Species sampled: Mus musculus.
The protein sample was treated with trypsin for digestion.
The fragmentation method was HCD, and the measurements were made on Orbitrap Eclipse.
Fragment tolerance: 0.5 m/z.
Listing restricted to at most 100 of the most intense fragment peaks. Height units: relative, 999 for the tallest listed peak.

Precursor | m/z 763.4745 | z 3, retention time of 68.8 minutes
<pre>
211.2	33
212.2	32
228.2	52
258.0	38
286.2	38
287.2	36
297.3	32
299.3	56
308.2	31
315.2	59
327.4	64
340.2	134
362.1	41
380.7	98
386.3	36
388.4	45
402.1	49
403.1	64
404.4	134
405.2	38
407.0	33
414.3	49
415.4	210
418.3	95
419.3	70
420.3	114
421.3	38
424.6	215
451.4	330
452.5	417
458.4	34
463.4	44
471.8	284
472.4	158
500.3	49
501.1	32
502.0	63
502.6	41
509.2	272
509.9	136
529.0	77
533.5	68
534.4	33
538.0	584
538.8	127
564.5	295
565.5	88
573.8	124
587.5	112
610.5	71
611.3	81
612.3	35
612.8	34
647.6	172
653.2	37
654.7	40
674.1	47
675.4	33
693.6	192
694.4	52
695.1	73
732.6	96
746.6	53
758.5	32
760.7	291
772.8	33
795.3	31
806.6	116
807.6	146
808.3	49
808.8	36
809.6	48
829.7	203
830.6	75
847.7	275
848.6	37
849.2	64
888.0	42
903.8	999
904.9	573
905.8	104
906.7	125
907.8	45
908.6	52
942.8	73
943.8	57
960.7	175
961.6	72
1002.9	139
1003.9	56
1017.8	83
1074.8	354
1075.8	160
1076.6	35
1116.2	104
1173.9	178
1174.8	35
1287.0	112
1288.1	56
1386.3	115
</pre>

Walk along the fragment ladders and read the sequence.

A precursor at m/z 763.4745 with charge 3+ means a neutral mass of 2287.402 Da.

In the y series, reading runs from the C-terminus and begins at water plus a proton (19.018):
y1 451.4: +432.4 = K(+304.21)
y2 564.5: +113.1 = L/I
y3 693.6: +129.1 = E
y4 806.6: +113.0 = L/I
y5 903.8: +97.2 = P
y6 1002.9: +99.1 = V
Remaining mass between the last y ion and MH+: 1285.5 = unidentified residues

b ions in order from the N-terminus, measured from a proton (1.007):
b1 404.4: +403.4 = V with the terminal +304.21
b2 533.5: +129.1 = E
b3 647.6: +114.1 = N
b4 760.7: +113.1 = L/I
b5 847.7: +87.0 = S
b6 960.7: +113.0 = L/I
b7 1017.8: +57.1 = G
b8 1074.8: +57.0 = G
b9 1173.9: +99.1 = V
b10 1287.0: +113.1 = L/I

(tmtpro)-VENISIGGVLVPLELK(tmtpro), calculated mass 2287.401 Da, is the peptide that was matched. These steps cannot tell L from I.

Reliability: 0.99
Labelled peaks:
y5	903.8
b8^2	538.0
y5 13C	904.9
y5^2	452.5
b8	1074.8
y1	451.4
y2	564.5
b4	760.7
b5	847.7
b5^2	424.6
b5-H2O	829.7
y3	693.6
b9	1173.9
b6	960.7
b3	647.6
b8 13C	1075.8
y6	1002.9
b1	404.4
y4	806.6
b10	1287.0
b9^2	587.5
y2 13C	565.5
b7	1017.8
b6-H2O	942.8
b6 13C	961.6
b2	533.5
y6^2	502.0
b10 13C	1288.1
y6 13C	1003.9
y3 13C	694.4
b5 13C	848.6
b9 13C	1174.8